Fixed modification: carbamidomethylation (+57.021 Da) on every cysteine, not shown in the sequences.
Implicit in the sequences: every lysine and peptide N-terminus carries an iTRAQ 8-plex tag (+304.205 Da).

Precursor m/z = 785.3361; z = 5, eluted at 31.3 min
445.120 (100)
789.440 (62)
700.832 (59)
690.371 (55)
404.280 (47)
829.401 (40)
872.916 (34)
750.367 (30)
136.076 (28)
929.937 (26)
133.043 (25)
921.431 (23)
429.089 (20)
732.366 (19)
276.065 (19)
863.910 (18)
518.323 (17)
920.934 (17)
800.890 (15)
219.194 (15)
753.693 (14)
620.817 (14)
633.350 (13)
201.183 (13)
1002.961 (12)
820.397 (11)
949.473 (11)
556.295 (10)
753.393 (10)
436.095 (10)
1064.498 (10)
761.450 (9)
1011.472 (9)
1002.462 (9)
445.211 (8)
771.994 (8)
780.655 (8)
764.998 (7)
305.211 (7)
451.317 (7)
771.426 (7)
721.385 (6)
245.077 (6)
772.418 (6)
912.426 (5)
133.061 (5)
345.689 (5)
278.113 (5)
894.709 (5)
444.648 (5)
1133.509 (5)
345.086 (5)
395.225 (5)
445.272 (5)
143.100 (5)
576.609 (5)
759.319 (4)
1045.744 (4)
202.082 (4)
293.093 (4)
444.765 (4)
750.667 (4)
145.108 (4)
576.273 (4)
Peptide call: VNDGVCDCCDGTDEYNSGTVCENTCREK
Assignment confidence: 99%
Elemental formula: C139[13C]14H244N46[15N]2O62S5 | Monoisotopic mass: 3921.6430 Da | Explained intensity: 69% | Order taken from the database: C8-T12, D13-E14, N23-E27
Fragment ions: 789.440 (b5) | 700.832 (y8(2+)) | 690.371 (b4) | 404.280 (b1) | 829.401 (y11(2+)) | 872.916 (y12(2+)) | 750.367 (y9(2+)) | 136.076 (imm Y) | 929.937 (y13(2+)) | 133.043 (imm C(cam)) | 921.431 (y13-NH3(2+)) | 276.065 (internal-CD) | 863.910 (y12-H2O(2+)) | 518.323 (b2) | 920.934 (y13-H2O(2+)) | 800.890 (y10(2+)) | 620.817 (y7(2+)) | 633.350 (b3) | 1002.961 (y14-NH3(2+)) | 820.397 (y11-H2O(2+)) | 949.473 (b6) | 556.295 (y6(2+)) | 436.095 (internal-CDC) | 1064.498 (b7) | 761.450 (a5) | 1011.472 (y14(2+)) | 1002.462 (y14-H2O(2+)) | 305.211 (tag ion) | 451.317 (y1) | 771.426 (b5-H2O) | 245.077 (internal-DE) | 772.418 (b5-NH3) | 278.113 (internal-YN) | 1133.509 (y16(2+)) | 202.082 (internal-NS)

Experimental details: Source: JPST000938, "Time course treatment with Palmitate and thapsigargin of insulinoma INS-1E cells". In terms of species, the sample is from Rattus rattus. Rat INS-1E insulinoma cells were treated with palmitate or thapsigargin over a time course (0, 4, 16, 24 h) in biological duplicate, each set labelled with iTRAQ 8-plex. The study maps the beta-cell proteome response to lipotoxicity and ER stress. Sample conditions: material: INS-1E insulinoma cells; strain: INS-1E. The proteins underwent trypsin digestion. Instrument = LTQ Orbitrap Velos; fragmentation = HCD.